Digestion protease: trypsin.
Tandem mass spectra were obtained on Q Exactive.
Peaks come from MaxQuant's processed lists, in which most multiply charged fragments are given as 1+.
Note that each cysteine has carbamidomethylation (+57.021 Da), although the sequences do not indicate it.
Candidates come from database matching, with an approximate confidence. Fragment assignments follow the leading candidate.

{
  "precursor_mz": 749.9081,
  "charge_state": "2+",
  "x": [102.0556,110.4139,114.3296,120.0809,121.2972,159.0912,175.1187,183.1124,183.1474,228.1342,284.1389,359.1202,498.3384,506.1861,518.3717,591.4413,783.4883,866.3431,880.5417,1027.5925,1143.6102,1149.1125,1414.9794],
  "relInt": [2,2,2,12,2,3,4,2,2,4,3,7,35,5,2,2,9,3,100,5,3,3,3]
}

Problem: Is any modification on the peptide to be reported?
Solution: No, none.

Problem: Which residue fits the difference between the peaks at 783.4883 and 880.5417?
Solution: Observed 97.0534, residue mass 97.0528, matched to proline (P).

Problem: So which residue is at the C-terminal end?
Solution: That is arginine (R).

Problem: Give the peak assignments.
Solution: 175.1187 (y1 +R), 498.3384 (y4 +PLL), 783.4883 (y6 +WV), 880.5417 (y7 +P), 228.1342 (b3 +IGG), 284.1389 (internal-PW), 359.1202 (internal-GGED), 102.0556 (imm E), 120.0809 (imm F), 159.0912 (imm W)

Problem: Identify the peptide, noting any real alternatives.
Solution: IGGEDFPWVPLLR (prob. 0.99)

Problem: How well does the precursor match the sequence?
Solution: The theoretical m/z is 749.9063, which gives an error of +2.4 ppm.

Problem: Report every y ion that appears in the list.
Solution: y1, y4, y6 and y7.

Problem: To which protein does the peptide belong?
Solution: Uncharacterized protein (Tb11.18.0003, Q386T2), residues 485 to 497.

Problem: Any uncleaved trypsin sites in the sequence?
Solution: Count: 0.